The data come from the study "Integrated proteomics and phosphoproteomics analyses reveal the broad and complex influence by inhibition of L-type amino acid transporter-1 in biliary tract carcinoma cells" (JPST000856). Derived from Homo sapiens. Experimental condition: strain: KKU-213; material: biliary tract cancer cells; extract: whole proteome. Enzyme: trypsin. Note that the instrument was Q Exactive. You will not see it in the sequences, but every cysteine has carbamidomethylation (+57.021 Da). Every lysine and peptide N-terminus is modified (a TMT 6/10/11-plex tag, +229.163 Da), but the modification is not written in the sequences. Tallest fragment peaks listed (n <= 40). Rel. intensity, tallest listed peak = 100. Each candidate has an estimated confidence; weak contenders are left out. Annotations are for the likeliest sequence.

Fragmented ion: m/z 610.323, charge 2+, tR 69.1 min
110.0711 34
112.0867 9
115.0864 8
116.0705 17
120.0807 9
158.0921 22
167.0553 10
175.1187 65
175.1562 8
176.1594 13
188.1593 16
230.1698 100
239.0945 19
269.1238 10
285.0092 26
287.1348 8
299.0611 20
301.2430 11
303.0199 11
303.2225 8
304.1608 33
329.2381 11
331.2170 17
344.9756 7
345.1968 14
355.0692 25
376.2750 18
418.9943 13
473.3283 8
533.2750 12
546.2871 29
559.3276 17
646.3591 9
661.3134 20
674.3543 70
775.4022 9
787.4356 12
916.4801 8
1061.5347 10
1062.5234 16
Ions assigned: 230.1698 is cleaved tag, 674.3543 is b4, 175.1187 is y1, 304.1608 is y2, 546.2871 is y4, 158.0921 is y1-NH3, 661.3134 is y5, 559.3276 is b3, 331.2170 is b1, 787.4356 is b5, 112.0867 is Imm-R-NH3, 646.3591 is a4, 916.4801 is b6, 287.1348 is y2-NH3, 303.2225 is a1
Matches: {"TIDDLEER": 0.90, "TLDDLEER": 0.05}
I/L variants: identical fragment masses.
Monoisotopic mass: 1218.6295 Da
Neutral mass: 1218.631 Da